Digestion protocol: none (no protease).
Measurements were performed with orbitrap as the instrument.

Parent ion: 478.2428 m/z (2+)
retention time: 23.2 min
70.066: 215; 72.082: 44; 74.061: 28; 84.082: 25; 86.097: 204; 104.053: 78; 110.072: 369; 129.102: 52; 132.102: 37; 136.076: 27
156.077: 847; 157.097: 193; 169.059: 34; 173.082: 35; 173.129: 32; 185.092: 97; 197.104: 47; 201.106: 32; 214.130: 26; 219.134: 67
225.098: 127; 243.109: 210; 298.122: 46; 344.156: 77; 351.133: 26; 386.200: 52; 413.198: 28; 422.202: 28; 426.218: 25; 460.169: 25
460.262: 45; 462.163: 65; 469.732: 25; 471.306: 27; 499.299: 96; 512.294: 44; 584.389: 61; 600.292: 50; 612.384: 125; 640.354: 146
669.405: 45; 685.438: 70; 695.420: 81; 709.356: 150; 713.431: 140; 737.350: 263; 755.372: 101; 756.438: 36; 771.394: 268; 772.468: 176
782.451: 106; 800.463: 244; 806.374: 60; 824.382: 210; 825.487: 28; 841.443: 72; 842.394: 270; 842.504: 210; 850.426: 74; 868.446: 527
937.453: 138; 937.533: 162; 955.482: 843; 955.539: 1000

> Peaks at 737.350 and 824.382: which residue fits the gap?
The difference is 87.032, which corresponds to serine (S), residue mass 87.032.

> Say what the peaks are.
y1 +I (132.102), y2 +S (219.134), y4 +RH (512.294), y5 +Q (640.354), y6 +M (771.394), y6^2 (386.200), y7 +P (868.446), b2 +SP (185.092), b5 +MQR (600.292), b6 +H (737.350), b7 +S (824.382), y7-17^2 (426.218), b3-18 (298.122), b7-18 (806.374), a2 (157.097), a6 (709.356), precursor-17^2 (469.732), precursor (955.482), immonium P (70.066), immonium L/I (86.097), immonium M (104.053), immonium H (110.072)

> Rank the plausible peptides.
SPMQRHSI, very strong
Likely interfering peptide: GRSVVLTSH, 2+, precursor 478.27. Ions: y1 (156.077), b2 (214.130), y2 (243.109), y3 (344.156), b5 (499.299), b6 (612.384), b7 (713.431), b8 (800.463)